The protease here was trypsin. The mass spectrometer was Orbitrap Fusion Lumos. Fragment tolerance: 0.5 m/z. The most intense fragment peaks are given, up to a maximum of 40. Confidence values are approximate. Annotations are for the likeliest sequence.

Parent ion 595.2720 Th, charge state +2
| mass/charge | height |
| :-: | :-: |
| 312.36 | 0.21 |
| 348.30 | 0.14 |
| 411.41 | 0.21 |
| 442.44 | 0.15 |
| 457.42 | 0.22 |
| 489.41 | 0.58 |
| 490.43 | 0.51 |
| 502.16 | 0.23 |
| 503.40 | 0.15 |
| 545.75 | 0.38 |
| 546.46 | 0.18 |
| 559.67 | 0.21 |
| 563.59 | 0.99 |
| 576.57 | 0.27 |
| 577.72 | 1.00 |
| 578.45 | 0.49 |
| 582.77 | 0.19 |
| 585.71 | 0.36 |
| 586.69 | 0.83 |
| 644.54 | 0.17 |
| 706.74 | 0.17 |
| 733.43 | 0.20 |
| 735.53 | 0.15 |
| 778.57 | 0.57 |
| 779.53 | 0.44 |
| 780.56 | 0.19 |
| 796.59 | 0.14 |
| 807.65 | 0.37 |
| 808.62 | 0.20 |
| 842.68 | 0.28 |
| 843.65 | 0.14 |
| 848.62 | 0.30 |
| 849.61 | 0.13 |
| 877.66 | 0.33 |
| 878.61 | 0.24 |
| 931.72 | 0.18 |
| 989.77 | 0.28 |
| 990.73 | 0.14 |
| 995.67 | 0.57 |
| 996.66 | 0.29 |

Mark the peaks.
457.42 is y3, 586.69 is p-H2O^2, 733.43 is b6, 735.53 is y5, 848.62 is y6, 849.61 is y6 isotope, 995.67 is y7, 996.66 is y7 isotope

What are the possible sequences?
GHM[+15.9949]LYDYFK
How sure: fairly high, 95%